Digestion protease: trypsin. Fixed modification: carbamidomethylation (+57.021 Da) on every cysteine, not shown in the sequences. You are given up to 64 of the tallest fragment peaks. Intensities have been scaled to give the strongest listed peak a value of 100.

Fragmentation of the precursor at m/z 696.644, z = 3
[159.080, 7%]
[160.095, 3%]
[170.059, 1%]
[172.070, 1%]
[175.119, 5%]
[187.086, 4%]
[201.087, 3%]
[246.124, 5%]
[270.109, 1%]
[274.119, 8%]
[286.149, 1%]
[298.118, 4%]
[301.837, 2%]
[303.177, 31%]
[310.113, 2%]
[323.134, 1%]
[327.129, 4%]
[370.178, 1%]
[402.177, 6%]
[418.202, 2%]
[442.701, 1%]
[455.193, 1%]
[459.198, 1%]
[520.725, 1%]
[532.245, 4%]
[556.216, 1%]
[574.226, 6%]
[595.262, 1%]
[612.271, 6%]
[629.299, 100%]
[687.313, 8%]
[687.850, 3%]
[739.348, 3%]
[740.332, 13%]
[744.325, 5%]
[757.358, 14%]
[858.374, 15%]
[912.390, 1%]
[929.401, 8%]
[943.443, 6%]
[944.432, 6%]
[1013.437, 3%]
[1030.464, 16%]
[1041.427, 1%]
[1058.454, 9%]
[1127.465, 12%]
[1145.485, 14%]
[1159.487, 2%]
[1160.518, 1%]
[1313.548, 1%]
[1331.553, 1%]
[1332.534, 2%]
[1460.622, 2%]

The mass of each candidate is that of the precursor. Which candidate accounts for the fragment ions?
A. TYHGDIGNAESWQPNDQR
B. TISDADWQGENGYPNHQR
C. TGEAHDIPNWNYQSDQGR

Answer: A, TYHGDIGNAESWQPNDQR. Looking at matched b and y ions, we get 19 for A, 2 for B and 2 for C.

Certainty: 99%
Identified fragments:
mz,ion
172.070,internal-GN
175.119,y1
201.087,internal-AE
246.124,internal-SW-CO
274.119,internal-SW
286.149,y2-NH3
303.177,y2
310.113,internal-HGD
327.129,internal-PND
370.178,y6-H2O²⁺
402.177,b3
418.202,y3
459.198,b4
520.725,b10-H2O²⁺
532.245,y4
556.216,b5-H2O
574.226,b5
612.271,y5-NH3
629.299,y5
687.313,b6
739.348,y6-H2O
740.332,y6-NH3
744.325,b7
757.358,y6
858.374,b8
912.390,y16²⁺
929.401,b9
943.443,y7
1013.437,y8-NH3
1030.464,y8
1041.427,b10-NH3
1058.454,b10
1127.465,b11-H2O
1145.485,b11
1313.548,b12-H2O
1331.553,b12